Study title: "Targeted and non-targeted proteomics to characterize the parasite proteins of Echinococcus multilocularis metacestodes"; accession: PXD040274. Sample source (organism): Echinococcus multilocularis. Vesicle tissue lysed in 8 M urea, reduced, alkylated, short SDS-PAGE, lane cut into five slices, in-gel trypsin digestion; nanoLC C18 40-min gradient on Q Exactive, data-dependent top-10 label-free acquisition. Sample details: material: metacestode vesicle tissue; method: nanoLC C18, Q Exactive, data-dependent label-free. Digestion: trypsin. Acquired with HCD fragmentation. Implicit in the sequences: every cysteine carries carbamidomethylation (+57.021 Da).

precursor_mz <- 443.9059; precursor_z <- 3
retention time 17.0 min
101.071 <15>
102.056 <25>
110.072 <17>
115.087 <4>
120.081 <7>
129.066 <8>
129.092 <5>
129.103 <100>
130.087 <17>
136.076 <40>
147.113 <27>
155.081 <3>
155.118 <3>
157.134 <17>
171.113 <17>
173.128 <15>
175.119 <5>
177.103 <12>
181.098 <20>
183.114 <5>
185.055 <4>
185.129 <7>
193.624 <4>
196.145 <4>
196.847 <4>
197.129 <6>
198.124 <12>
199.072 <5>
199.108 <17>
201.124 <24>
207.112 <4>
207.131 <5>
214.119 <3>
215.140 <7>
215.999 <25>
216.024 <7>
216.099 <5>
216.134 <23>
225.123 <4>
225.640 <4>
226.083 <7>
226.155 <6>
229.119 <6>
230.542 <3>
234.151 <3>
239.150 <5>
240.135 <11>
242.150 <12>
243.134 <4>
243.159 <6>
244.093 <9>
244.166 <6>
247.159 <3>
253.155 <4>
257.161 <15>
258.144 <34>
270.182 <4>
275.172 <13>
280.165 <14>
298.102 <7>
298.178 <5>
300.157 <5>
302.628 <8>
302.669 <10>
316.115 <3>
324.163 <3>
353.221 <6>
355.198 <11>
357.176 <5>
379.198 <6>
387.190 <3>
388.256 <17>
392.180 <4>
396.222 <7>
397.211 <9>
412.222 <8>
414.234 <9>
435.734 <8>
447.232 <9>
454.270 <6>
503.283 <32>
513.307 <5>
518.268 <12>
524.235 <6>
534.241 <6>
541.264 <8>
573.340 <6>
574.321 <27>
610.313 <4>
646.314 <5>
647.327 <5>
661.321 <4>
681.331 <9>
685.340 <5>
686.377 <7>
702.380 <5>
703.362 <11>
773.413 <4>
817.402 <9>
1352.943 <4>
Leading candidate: SKPTVNEADLQK (99%)
Modified residues: none
Formula: C56H96N16O21
Calculated monoisotopic mass: 1328.6936 Da
Precursor mass error: +1.7 ppm
Matched intensity: 47%
Protein match: vesicle-fusing ATPase (EmuJ_000486200, A0A068XZF4)
Species: Echinococcus multilocularis
Annotation: 101.07 is imm Q | 102.06 is imm E | 129.10 is y1-H2O | 130.09 is y1-NH3 | 147.11 is y1 | 198.12 is b2-H2O | 199.11 is b2-NH3 | 216.13 is b2 | 257.16 is y2-H2O | 258.14 is y2-NH3 | 275.17 is y2 | 280.17 is internal PTV-H2O | 298.10 is internal EAD-H2O | 298.18 is internal PTV | 300.16 is internal ADL | 316.12 is internal EAD | 357.18 is internal DLQ | 388.26 is y3 | 396.22 is b4-H2O | 397.21 is b4-NH3 | 412.22 is internal PTVN | 414.23 is b4 | 503.28 is y4 | 513.31 is b5 | 541.26 is internal PTVNE | 574.32 is y5 | 703.36 is y6 | 817.40 is y7